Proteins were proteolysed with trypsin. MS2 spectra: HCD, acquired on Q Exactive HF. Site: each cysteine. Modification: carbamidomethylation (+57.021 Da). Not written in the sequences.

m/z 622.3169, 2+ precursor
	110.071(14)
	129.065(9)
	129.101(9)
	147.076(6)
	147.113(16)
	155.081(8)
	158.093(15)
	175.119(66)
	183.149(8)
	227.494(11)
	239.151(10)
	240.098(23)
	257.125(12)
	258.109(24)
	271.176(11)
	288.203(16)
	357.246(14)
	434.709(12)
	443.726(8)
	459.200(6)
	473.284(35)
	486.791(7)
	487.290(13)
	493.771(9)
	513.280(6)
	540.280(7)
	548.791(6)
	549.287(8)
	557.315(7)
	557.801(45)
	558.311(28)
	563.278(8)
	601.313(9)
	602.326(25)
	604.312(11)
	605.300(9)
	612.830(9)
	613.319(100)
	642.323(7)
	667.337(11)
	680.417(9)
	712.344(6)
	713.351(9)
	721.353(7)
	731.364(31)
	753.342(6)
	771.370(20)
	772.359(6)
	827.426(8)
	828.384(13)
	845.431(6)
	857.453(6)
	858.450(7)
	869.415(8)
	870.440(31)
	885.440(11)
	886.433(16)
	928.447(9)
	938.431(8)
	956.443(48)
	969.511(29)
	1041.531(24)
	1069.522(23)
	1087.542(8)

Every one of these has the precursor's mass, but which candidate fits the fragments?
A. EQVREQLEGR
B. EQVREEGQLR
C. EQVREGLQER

EQVREEGQLR, choice B.

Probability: 90%
Identified fragments: {"y1-NH3": 158.093, "y1": 175.119, "b2-H2O": 240.098, "b2": 258.109, "y2-NH3": 271.176, "y2": 288.203, "y4": 473.284, "y8++": 493.771, "b4": 513.280, "y9-H2O++": 548.791, "y9-NH3++": 549.287, "y9++": 557.801, "y5": 602.326, "p-H2O++": 613.319, "b5": 642.323, "y6-H2O": 713.351, "y6": 731.364, "b6-H2O": 753.342, "b6": 771.370, "b7": 828.384, "y7-NH3": 870.440, "a8": 928.447, "b8-H2O": 938.431, "b8": 956.443, "y8-NH3": 969.511, "a9": 1041.531, "b9": 1069.522}